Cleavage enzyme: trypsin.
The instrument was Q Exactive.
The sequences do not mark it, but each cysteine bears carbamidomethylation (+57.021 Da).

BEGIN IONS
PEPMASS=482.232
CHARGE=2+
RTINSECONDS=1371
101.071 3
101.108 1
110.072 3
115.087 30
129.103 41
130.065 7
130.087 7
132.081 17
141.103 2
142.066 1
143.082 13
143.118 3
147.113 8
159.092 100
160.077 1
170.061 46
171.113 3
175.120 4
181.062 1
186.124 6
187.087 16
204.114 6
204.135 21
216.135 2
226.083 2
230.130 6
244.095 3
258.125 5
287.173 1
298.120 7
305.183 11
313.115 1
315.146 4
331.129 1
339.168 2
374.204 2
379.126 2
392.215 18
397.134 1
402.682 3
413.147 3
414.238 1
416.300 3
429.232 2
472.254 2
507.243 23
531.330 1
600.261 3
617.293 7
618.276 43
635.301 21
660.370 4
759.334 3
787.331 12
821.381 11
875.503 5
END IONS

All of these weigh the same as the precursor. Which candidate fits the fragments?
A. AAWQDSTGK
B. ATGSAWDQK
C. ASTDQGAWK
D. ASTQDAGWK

A, i.e. AAWQDSTGK.

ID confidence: 99%
What each peak is:
147.113: y1+ +K
204.135: y2+ +G
305.183: y3+ +T
392.215: y4+ +S
507.243: y5+ +D
635.301: y6+ +Q
821.381: y7+ +W
143.082: b2+ +AA
129.103: y1-H2O+
130.087: y1-NH3+
186.124: y2-H2O+
287.173: y3-H2O+
374.204: y4-H2O+
617.293: y6-H2O+
618.276: y6-NH3+
402.682: y7-NH3++
115.087: a2+
230.130: int. AW-CO
244.095: int. QD
258.125: int. AW
315.146: int. WQ
101.071: immonium Q
101.108: immonium K
159.092: immonium W